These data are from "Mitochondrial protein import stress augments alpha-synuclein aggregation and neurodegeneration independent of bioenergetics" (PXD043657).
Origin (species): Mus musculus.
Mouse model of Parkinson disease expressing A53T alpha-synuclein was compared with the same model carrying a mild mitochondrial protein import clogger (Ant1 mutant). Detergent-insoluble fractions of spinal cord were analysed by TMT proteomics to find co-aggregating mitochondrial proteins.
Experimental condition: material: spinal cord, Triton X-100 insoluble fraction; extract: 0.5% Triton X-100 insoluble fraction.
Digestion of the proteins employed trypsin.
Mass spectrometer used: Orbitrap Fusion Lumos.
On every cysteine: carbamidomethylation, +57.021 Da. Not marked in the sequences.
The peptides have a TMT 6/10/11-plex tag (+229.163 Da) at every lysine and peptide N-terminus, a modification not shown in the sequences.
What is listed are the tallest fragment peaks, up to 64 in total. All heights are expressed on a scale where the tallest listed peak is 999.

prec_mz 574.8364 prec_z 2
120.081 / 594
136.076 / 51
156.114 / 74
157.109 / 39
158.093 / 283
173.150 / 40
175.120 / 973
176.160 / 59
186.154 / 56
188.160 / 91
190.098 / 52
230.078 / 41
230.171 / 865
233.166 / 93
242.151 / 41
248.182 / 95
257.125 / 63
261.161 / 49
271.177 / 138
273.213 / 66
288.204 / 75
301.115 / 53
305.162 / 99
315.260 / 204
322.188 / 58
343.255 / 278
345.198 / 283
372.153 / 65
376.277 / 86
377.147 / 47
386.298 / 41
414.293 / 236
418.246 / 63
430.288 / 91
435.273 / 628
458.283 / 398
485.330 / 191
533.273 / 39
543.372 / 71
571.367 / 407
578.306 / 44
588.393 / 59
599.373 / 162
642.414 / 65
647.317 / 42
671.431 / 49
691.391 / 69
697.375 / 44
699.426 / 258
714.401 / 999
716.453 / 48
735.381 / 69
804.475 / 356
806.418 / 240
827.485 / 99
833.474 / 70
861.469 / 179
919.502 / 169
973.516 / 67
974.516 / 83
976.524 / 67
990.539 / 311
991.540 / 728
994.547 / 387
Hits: {"LAANDFLR": "almost certain, 99%"}
PTMs: only the fixed ones
Elemental formula: C49[13C]4H86N13[15N]O14
Matched intensity: 58%
Cleavages seen: 7 of 7
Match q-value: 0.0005
Explained peaks:
- 714.401: b5
- 175.120: y1
- 230.171: whole tag
- 435.273: y3
- 120.081: imm F
- 158.093: y1-17
- 343.255: b1
- 806.418: y7
- 414.293: b2
- 315.260: a1
- 485.330: b3
- 861.469: b6
- 599.373: b4
- 271.177: y2-17
- 233.166: int. FL-28
- 288.204: y2
- 833.474: a6
- 735.381: y6
- 372.153: int. AAND
- 418.246: y3-17
- 257.125: int. AAN
- 301.115: int. AND
- 261.161: int. FL
- 377.147: int. NDF
- 697.375: b5-17
- 647.317: y5-17
- 230.078: int. ND
- 386.298: a2
- 533.273: y4-17
- 157.109: y1-18